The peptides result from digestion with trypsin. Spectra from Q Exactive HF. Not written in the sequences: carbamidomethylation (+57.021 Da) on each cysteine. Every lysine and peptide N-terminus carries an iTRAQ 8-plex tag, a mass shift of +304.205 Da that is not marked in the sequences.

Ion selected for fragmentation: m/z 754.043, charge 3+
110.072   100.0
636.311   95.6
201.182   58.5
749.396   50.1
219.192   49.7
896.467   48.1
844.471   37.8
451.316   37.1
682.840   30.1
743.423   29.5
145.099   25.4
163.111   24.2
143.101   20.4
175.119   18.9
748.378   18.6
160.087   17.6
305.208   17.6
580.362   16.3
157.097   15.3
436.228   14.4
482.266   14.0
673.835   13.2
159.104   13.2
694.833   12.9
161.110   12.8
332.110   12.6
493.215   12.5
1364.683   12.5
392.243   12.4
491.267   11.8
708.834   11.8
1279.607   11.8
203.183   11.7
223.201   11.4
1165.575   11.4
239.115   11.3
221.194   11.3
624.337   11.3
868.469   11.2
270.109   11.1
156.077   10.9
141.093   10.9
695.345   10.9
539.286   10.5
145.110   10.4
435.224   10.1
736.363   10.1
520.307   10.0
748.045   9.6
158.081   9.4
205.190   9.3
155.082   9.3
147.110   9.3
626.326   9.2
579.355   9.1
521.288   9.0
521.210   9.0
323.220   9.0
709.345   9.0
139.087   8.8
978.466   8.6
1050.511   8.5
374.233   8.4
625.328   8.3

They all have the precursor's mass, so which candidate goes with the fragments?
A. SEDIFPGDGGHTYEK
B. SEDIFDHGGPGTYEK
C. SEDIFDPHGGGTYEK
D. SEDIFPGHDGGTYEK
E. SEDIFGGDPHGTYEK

A, that is, SEDIFPGDGGHTYEK. Matching b and y ions: 15 for A, 13 for B, 13 for C, 12 for D and 12 for E.

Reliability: high
Peaks accounted for:
110.072 H immonium
636.311 b3+
749.396 b4+
896.467 b5+
844.471 y4+
451.316 y1+
682.840 y10++
743.423 y3+
748.378 p-NH3+++
580.362 y2+
482.266 y5-H2O++
673.835 y10-H2O++
1364.683 y10+
392.243 b1+
491.267 y5++
708.834 b11++
1279.607 b10+
1165.575 b8+
239.115 int. HT
868.469 a5+
270.109 int. PGD
539.286 y7-H2O++
748.045 p-H2O+++
155.082 int. PG
521.288 b2+
521.210 int. PGDGGH